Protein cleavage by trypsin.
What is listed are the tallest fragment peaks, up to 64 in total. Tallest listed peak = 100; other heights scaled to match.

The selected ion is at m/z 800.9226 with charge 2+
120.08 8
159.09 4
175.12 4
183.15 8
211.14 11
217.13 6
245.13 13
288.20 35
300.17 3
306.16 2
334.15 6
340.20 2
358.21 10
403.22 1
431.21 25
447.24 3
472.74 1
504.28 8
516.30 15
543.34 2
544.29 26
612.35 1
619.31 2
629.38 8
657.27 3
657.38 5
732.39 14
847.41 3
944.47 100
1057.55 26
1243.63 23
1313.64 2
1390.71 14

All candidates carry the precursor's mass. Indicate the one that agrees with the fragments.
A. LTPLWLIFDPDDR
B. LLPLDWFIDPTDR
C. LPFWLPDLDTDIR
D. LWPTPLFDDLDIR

LPFWLPDLDTDIR, listed as C. Matches (b and y ions) = 1 for A, 1 for B, 16 for C and 4 for D.

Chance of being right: 99%
Peak identities: Imm-F at 120.08; Imm-W at 159.09; y1 at 175.12; a2 at 183.15; b2 at 211.14; internal-PF-CO at 217.13; internal-PF at 245.13; y2 at 288.20; internal-WL at 300.17; internal-FW-CO at 306.16; internal-FW at 334.15; b3-H2O at 340.20; b3 at 358.21; internal-PFW at 431.21; internal-FWL at 447.24; y8++ at 472.74; y4 at 504.28; a4 at 516.30; b4 at 544.29; y5 at 619.31; a5 at 629.38; internal-PDLDTD at 657.27; b5 at 657.38; y6 at 732.39; y7 at 847.41; y8 at 944.47; y9 at 1057.55; y10 at 1243.63; b11 at 1313.64; y11 at 1390.71